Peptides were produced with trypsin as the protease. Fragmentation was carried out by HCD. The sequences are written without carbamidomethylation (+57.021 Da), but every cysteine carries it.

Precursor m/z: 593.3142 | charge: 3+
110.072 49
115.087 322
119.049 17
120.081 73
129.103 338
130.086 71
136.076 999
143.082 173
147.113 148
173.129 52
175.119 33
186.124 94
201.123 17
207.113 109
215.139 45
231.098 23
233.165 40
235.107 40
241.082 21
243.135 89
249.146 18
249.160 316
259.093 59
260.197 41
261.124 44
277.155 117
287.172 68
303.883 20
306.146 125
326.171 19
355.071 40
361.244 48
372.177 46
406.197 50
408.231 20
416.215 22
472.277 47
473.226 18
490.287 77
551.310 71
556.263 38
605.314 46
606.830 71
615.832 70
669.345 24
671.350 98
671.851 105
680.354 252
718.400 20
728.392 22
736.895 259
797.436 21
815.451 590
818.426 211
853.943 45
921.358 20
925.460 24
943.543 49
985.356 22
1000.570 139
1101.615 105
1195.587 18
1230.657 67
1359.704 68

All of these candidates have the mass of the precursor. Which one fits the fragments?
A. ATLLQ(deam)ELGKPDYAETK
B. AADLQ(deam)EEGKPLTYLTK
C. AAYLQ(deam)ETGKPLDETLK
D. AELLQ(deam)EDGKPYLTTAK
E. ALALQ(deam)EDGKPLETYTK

Answer: C, AAYLQ(deam)ETGKPLDETLK. The matched b and y ions number 2 for A, 5 for B, 22 for C, 2 for D and 2 for E.

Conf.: firm, 99%
Fragment matches: 147.113 -> y1+, 260.197 -> y2+, 361.244 -> y3+, 490.287 -> y4+, 605.314 -> y5+, 718.400 -> y6+, 815.451 -> y7+, 408.231 -> y7++, 943.543 -> y8+, 472.277 -> y8++, 1000.570 -> y9+, 1101.615 -> y10+, 551.310 -> y10++, 1230.657 -> y11+, 615.832 -> y11++, 1359.704 -> y12+, 680.354 -> y12++, 736.895 -> y13++, 818.426 -> y14++, 853.943 -> y15++, 143.082 -> b2+, 306.146 -> b3+, 129.103 -> y1-H2O+, 130.086 -> y1-NH3+, 797.436 -> y7-H2O+, 606.830 -> y11-H2O++, 671.350 -> y12-H2O++, 115.087 -> a2+, 186.124 -> internal GK, 207.113 -> internal AY-CO, 215.139 -> internal TL, 231.098 -> internal ET, 235.107 -> internal AY, 241.082 -> internal Q(deam)E-H2O, 243.135 -> internal LQ(deam), 249.160 -> internal YL-CO, 259.093 -> internal Q(deam)E, 277.155 -> internal YL, 287.172 -> internal TGK, 326.171 -> internal PLD, 372.177 -> internal LQ(deam)E, 406.197 -> internal YLQ(deam), 416.215 -> internal ETGK, 473.226 -> internal LQ(deam)ET, 556.263 -> internal PLDET, 669.345 -> internal PLDETL, 136.076 -> imm. Y, 671.851 -> y12-H2O++ isotope